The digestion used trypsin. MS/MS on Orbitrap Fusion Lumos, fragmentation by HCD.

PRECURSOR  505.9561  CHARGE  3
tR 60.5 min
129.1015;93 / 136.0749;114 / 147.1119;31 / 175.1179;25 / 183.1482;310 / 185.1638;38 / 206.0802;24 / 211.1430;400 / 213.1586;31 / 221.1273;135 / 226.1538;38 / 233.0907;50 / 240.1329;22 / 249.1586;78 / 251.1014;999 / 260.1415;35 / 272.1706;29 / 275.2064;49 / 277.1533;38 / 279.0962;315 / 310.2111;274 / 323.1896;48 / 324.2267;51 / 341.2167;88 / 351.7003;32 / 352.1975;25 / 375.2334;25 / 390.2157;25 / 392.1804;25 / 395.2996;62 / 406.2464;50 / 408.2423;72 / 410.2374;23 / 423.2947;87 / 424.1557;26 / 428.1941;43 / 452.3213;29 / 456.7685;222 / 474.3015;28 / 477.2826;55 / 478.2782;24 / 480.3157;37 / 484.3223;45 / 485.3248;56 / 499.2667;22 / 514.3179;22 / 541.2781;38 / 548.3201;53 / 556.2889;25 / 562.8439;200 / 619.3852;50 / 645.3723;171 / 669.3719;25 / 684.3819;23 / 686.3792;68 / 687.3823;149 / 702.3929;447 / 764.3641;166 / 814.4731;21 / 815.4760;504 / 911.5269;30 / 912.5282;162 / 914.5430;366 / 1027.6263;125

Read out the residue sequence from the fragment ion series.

Precursor record: m/z 505.9561 | charge 3+ | neutral mass 1514.846 Da.

Take water plus a proton (19.018) as the start and read the y series from the C-terminus:
y1 147.1119: +128.0941 = K
y2 275.2064: +128.0945 = K
y3 406.2464: +131.0400 = M
y4 477.2826: +71.0362 = A
y5 548.3201: +71.0375 = A
y6 645.3723: +97.0522 = P
y7 702.3929: +57.0206 = G
y8 815.4760: +113.0831 = L/I
y9 914.5430: +99.0670 = V
y10 1027.6263: +113.0833 = L/I
Going from the last y ion to the whole peptide (MH+): 488.23 = a stretch that the mass alone does not identify

The b series goes from the N-terminus, and its starting value is a proton (1.007):
b2 279.0962: +278.0889 = possibly D + Y, or F + M, or M + M(+15.99) (order not shown)
b3 392.1804: +113.0842 = L/I
b 814.4731: +422.2927 = a stretch that the mass alone does not identify

Joining the ladders at b 392.1804 and y 1027.6263: 97.05 = P

Putting the steps together: [278.0889]LPLVLGPAAMKK. This is not a full sequence. I and L are not distinguished.

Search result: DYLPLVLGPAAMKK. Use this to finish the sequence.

278.0889 Da is DY, whose residues add up to 278.090.
The whole peptide comes to 1514.853 Da, against 1514.846 measured.

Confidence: secure, 99%
Peak assignments:
- y1, 147.1119
- y2, 275.2064
- y3, 406.2464
- y4, 477.2826
- y5, 548.3201
- y6, 645.3723
- y6++, 323.1896
- y7, 702.3929
- y7++, 351.7003
- y8, 815.4760
- y8++, 408.2423
- y9, 914.5430
- y10, 1027.6263
- y10++, 514.3179
- y11++, 562.8439
- y12++, 619.3852
- b2, 279.0962
- b3, 392.1804
- b7, 814.4731
- y1-H2O, 129.1015
- a2, 251.1014
- int LP-CO, 183.1482
- int LV-CO, 185.1638
- int LP, 211.1430
- int LV, 213.1586
- int PAA, 240.1329
- int YL-CO, 249.1586
- int MK, 260.1415
- int YL, 277.1533
- int PLV, 310.2111
- int LPL, 324.2267
- int LPLV, 423.2947
- int PLVLG, 480.3157
- int PAAMK, 499.2667
- imm(Y), 136.0749